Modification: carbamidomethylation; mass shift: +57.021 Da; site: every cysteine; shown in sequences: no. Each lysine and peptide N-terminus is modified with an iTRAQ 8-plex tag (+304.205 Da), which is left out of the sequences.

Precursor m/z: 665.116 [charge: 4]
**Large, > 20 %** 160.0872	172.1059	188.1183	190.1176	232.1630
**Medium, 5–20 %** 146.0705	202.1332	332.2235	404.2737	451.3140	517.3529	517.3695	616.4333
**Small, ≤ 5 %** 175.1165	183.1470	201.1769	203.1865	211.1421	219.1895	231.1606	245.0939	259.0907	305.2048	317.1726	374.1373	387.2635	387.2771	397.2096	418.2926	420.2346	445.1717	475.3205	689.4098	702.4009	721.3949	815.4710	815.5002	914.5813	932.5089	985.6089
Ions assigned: {"175.1165": "y(1)", "387.2771": "y(3)", "702.4009": "y(6)", "815.5002": "y(7)", "914.5813": "y(8)", "985.6089": "y(9)", "404.2737": "b(1)", "517.3695": "b(2)", "616.4333": "b(3)"}
Proposed peptide: VLVPIADGTEPM[+15.9949]EAVITVDVLR
Conf.: probable, 90%
Lower-ranked matches: nothing close
Modifications: oxidation on M12
Calculated monoisotopic mass: 2656.4664 Da
Cleavages seen: 9 of 21
Neutral mass: 2656.435 Da
Order not fixed by the main ion series: P4-E13, T17-D19, V20-L21

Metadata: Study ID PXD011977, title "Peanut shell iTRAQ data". The sample was taken from Arachis hypogaea. Conditions of this sample: run type: fraction series; material: shell; extract: high-pH reversed-phase peptide fraction; itraq channels: mixed treatment conditions. Peptides were generated by digestion with trypsin. MS used: TripleTOF 5600.